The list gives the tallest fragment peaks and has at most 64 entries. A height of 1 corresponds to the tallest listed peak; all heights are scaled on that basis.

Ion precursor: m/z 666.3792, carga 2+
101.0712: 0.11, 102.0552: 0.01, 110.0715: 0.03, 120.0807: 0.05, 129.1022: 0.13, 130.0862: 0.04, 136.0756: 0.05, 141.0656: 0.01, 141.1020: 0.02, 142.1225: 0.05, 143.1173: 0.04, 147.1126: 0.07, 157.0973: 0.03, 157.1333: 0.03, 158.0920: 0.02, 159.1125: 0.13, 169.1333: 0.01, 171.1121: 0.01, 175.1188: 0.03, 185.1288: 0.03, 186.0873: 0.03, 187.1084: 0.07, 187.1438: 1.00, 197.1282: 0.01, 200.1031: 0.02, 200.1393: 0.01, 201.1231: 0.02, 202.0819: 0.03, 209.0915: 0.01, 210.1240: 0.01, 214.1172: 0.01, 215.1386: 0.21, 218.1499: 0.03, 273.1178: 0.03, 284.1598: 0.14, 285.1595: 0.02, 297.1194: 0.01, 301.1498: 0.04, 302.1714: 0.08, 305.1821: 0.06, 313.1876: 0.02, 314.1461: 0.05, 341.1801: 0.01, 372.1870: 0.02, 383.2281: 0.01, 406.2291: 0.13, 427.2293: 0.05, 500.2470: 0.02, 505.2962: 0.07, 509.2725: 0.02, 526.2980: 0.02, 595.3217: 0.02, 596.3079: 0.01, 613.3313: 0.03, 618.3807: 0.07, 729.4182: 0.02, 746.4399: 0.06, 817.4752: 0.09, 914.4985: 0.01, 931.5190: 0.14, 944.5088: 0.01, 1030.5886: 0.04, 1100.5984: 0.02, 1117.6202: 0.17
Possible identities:
1. TISVNAQLVTSAK	0.99
Molecular formula: C57H102N16O20; Error: -1.3 ppm; Intensity explained: 82%; From protein: TRAP transporter solute receptor, TAXI family (L490_4785, A0ABR4RGU3); Order not shown by the fragments: T1-I2
Fragment matches: 101.0712 [immonium Q] | 129.1022 [y1-H2O] | 130.0862 [y1-NH3] | 147.1126 [y1] | 158.0920 [int(NA-CO)] | 159.1125 [int(SV-CO)] | 186.0873 [int(NA)] | 187.1084 [int(SV)] | 187.1438 [a2] | 197.1282 [b2-H2O] | 200.1031 [int(AQ)] | 200.1393 [y2-H2O] | 201.1231 [y2-NH3] | 214.1172 [int(VN)] | 215.1386 [b2] | 218.1499 [y2] | 284.1598 [b3-H2O] | 301.1498 [int(SVN)] | 302.1714 [b3] | 305.1821 [y3] | 313.1876 [int(AQL)] | 314.1461 [int(NAQ)] | 372.1870 [int(SVNA)] | 383.2281 [b4-H2O] | 406.2291 [y4] | 427.2293 [int(NAQL)] | 505.2962 [y5] | 618.3807 [y6] | 729.4182 [y7-NH3] | 746.4399 [y7] | 817.4752 [y8] | 914.4985 [y9-NH3] | 931.5190 [y9] | 1030.5886 [y10] | 1100.5984 [y11-NH3] | 1117.6202 [y11]

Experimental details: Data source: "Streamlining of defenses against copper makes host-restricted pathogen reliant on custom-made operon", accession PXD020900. The sample derives from Bordetella bronchiseptica. Recorded for this sample: material: cells; medium: Stainer-Scholte medium. Protein cleavage by trypsin. Data acquired on Q Exactive.